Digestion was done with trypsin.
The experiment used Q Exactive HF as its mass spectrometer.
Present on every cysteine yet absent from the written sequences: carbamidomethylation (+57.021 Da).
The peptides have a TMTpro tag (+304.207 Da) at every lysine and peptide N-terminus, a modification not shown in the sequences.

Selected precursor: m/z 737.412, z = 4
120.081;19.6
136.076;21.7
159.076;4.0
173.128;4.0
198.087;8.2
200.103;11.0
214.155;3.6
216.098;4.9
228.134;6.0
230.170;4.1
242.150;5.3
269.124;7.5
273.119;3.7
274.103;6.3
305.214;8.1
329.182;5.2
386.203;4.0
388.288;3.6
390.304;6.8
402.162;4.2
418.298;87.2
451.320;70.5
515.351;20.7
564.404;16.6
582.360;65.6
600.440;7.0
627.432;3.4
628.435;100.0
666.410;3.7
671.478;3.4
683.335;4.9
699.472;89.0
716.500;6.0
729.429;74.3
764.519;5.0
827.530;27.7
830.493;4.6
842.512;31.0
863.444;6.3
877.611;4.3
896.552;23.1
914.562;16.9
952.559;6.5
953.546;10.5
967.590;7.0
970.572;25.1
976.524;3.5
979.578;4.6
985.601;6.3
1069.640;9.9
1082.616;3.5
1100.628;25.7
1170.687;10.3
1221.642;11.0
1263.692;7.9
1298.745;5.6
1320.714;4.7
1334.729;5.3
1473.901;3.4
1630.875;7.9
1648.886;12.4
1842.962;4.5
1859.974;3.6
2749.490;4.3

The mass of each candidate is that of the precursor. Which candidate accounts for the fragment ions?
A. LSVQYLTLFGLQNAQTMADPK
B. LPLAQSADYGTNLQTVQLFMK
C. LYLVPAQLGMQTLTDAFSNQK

Option B.

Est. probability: 99%
Identified fragments: Imm-F (120.081), Imm-Y (136.076), int SA (159.076), int QS-H2O (198.087), int AQ (200.103), int LQ-CO (214.155), int QS (216.098), int NL (228.134), int LQ (242.150), int GTN (273.119), int SAD (274.103), tag ion (305.214), int TNL (329.182), int GTNL (386.203), a(1) (390.304), int QSAD (402.162), b(1) (418.298), y(1) (451.320), b(2) (515.351), y(2) (582.360), a(3) (600.440), b(3) (628.435), a(4) (671.478), b(4) (699.472), y(3) (729.429), b(5) (827.530), y(4) (842.512), b(6)-H2O (896.552), b(6) (914.562), y(5)-NH3 (953.546), b(7)-H2O (967.590), y(5) (970.572), b(7) (985.601), y(6) (1069.640), b(8)-H2O (1082.616), b(8) (1100.628), y(7) (1170.687), b(9) (1263.692), y(8) (1298.745), b(10) (1320.714), b(13)-H2O (1630.875), b(13) (1648.886), b(15)-H2O (1859.974)